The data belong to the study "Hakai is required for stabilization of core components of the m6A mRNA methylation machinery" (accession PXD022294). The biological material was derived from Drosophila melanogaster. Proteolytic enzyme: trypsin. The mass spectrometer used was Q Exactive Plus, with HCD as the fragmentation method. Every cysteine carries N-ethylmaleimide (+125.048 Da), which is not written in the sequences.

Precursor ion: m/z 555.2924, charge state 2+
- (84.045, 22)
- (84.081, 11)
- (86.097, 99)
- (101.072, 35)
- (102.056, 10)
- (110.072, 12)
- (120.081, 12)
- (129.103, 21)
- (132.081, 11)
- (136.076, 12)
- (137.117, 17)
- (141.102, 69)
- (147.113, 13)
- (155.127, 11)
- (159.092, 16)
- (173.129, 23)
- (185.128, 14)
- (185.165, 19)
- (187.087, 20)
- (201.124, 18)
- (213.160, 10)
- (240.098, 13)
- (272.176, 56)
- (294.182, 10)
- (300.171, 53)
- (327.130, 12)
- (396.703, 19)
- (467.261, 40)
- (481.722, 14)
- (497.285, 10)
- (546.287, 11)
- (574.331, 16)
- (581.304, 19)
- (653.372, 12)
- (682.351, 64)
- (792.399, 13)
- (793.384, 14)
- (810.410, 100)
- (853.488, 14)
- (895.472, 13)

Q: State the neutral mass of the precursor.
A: The calculation (m/z − 1.00728) × 2 returns 1108.570 Da.

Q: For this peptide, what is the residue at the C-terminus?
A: That is arginine (R).

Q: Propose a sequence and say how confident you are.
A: LWQTNPNAR(+10)
Probability correct: 99%

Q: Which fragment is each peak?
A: 185.128: y1 | 467.261: y4 | 581.304: y5 | 682.351: y6 | 810.410: y7 | 300.171: b2 | 792.399: y7-H2O | 793.384: y7-NH3 | 396.703: y7-H2O^2+ | 272.176: a2 | 546.287: prec-H2O^2+ | 84.045: immonium Q-NH3 | 86.097: immonium L/I | 101.072: immonium Q | 159.092: immonium W